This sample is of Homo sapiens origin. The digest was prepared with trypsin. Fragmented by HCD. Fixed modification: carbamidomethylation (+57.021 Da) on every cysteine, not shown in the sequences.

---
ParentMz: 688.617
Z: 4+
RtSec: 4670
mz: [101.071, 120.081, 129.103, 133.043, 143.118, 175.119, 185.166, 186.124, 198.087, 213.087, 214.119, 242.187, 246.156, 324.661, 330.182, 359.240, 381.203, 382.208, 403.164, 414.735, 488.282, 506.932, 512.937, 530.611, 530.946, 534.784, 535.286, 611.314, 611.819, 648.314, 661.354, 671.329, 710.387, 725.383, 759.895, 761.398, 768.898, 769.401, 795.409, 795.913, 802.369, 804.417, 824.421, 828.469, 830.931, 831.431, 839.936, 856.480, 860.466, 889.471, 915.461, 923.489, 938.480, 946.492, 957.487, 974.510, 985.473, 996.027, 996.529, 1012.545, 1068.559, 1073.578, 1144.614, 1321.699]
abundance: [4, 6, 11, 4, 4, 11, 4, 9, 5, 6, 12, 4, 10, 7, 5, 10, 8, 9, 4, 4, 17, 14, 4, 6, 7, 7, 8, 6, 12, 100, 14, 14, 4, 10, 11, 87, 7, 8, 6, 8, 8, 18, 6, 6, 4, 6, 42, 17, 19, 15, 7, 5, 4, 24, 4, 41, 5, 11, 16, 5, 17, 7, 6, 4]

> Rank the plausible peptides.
{"LKEKLEDPDPGVQSAAVNVICELAR": "near certain, 99%"}

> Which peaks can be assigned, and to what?
175.12 y1, 246.16 y2, 359.24 y3, 488.28 y4, 648.31 y5, 324.66 y5^2, 761.40 y6, 381.20 y6^2, 860.47 y7, 974.51 y8, 1073.58 y9, 1144.61 y10, 242.19 b2, 856.48 b7, 1068.56 b9, 534.78 b9^2, 611.82 b11^2, 1321.70 b12, 661.35 b12^2, 725.38 b13^2, 768.90 b14^2, 512.94 b14^3, 804.42 b15^2, 839.94 b16^2, 889.47 b17^2, 946.49 b18^2, 996.03 b19^2, 957.49 y8-17, 759.90 b14-18^2, 795.41 b15-18^2, 830.93 b16-18^2, 831.43 b16-17^2, 186.12 internal VN-28, 213.09 internal DP, 214.12 internal VN, 382.21 internal PGVQ, 403.16 internal ICE, 101.07 immonium Q, 133.04 immonium C(cam), 535.29 b9^2 isotope, 769.40 b14^2 isotope, 795.91 b15-18^2 isotope, 996.53 b19^2 isotope

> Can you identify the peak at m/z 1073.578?
The m/z 1073.578 peak is y9, meaning the last 9 residues (VNVICELAR), charge 1+.

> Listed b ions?
b2, b7, b9, b11, b12, b13, b14, b15, b16, b17, b18 and b19.

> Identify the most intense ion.
m/z 648.314 is identified as y5, representing the last 5 residues (CELAR), charge 1+.

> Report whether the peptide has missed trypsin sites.
2, after K2 and K4.